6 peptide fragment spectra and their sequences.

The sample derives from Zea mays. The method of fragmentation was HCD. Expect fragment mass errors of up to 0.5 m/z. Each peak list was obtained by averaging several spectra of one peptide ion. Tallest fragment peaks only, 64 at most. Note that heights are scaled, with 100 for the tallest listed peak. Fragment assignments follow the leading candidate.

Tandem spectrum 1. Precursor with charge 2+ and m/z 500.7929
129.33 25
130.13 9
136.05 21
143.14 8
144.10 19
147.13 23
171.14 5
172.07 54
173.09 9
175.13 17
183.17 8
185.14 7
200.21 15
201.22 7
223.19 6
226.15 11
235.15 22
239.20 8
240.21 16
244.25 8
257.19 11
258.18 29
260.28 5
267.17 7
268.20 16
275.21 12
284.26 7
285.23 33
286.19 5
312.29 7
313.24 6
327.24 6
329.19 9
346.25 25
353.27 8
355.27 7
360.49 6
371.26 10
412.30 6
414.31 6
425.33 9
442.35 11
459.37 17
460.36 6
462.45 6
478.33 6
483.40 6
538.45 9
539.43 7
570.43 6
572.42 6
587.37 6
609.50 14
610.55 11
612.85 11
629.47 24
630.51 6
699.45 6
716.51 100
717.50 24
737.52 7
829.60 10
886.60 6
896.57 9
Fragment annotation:
147.13	y1 +K
275.21	y2 +Q
346.25	y3 +A
459.37	y4 +L
572.42	y5 +L
629.47	y6 +G
716.51	y7 +S
829.60	y8 +I
886.60	y9 +G
172.07	b2 +NG
285.23	b3 +I
258.18	y2-NH3
442.35	y4-NH3
699.45	y7-NH3
267.17	b3-H2O
268.20	b3-NH3
355.27	b4-NH3
412.30	b5-NH3
144.10	a2
257.19	a3 or y2-H2O
460.36	y4+i
630.51	y6+i
717.50	y7+i
Rank 1: NGISGLLAQK, 99%
Intensity explained: 54%

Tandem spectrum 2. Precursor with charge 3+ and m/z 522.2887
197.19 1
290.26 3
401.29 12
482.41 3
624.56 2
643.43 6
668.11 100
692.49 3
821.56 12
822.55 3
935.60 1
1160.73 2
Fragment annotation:
401.29	y3 +PER
643.43	y5 +EL
668.11	y11^2
Rank 1: MVPVREPLELPER, 90%
Intensity explained: 79%

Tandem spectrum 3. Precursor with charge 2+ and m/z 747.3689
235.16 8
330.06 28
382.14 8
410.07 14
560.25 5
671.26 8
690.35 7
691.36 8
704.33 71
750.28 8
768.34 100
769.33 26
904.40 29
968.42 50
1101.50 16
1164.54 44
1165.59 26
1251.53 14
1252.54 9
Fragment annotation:
671.26	y5
768.34	y6 +P
968.42	y8 +SL
1164.54	y10 +PV
1251.53	y11 +S
330.06	b3 +QNS
750.28	y6-H2O
410.07	b4-NH3
769.33	y6+i
1165.59	y10+i
1252.54	y11+i
Rank 1: QNSPVSLPM[Oxidation]ETFK, 90%
Intensity explained: 68%

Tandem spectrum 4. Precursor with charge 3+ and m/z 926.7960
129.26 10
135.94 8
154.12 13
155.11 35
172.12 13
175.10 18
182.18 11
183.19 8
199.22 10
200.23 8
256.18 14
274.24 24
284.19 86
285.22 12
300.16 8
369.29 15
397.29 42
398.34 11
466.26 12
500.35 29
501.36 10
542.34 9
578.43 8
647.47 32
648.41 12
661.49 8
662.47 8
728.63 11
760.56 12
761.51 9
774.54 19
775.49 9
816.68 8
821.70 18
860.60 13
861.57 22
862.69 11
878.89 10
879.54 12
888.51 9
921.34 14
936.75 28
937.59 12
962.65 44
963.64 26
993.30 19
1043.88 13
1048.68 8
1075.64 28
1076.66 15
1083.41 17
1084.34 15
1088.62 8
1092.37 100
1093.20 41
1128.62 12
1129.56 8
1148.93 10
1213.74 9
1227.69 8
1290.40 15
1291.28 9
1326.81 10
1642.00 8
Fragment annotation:
175.10	y1 +R
274.24	y2 +V
500.35	y4 +PE
647.47	y5 +F
760.56	y6 +I
861.57	y7 +T
962.65	y8 +T
1075.64	y9 +L
1326.81	y11 +NH
728.63	y12^2 +E
1642.00	y13 +W
821.70	y13^2
936.75	y15^2 +N[Deamidated]D
993.30	y16^2 +L
1043.88	y17^2 +T
1092.37	y18^2 +P
1148.93	y19^2 +L
1290.40	y22^2 +PGE
860.60	y22^3
256.18	y2-H2O
182.18	b2-H2O
466.26	b5-NH3
578.43	b6-H2O
172.12	a2
501.36	y4+i
648.41	y5+i
862.69	y7+i
963.64	y8+i
1076.66	y9+i
Rank 1: QAPGELPTLN[Deamidated]DWENHLTTIFPEVR, 90% or QAPGELPTLNDWEN[Deamidated]HLTTIFPEVR, 5%
The fragments leave the site open.
Intensity explained: 52%

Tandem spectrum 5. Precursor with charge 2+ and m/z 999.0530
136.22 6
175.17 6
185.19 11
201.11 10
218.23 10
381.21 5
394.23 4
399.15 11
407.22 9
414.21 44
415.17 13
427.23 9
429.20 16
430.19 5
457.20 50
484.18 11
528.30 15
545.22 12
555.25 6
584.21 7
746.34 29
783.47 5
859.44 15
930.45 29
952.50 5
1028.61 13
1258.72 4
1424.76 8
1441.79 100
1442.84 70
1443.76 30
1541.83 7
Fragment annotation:
218.23	y2 +AK
414.21	y4 +PV
545.22	y5 +M
746.34	y7 +SN
859.44	y8 +L
930.45	y9 +A
1441.79	y14
457.20	b4
201.11	y2-NH3
429.20	a4
528.30	a5
415.17	y4+i
1442.84	y14+i
Rank 1: LTLEVPSDLVALSNMPVAK, 90%
Intensity explained: 72%

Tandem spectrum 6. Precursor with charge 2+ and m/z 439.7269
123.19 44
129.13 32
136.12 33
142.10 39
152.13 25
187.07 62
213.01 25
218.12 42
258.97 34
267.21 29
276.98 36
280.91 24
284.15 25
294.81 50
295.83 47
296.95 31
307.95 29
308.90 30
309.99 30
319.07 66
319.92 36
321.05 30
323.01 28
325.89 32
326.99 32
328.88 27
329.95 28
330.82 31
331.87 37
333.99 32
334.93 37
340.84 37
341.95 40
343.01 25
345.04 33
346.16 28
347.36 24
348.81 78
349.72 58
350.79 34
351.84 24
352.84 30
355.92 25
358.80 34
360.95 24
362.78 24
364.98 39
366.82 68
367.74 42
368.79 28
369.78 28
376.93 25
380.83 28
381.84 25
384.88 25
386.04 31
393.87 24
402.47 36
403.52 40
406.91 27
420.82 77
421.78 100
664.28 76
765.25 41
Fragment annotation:
218.12	y2 +AK
319.07	y3 +T
664.28	y6 +SEE
765.25	y7 +T
284.15	b3-H2O
187.07	a2
Rank 1: LTSEETAK, 90%
Intensity explained: 13%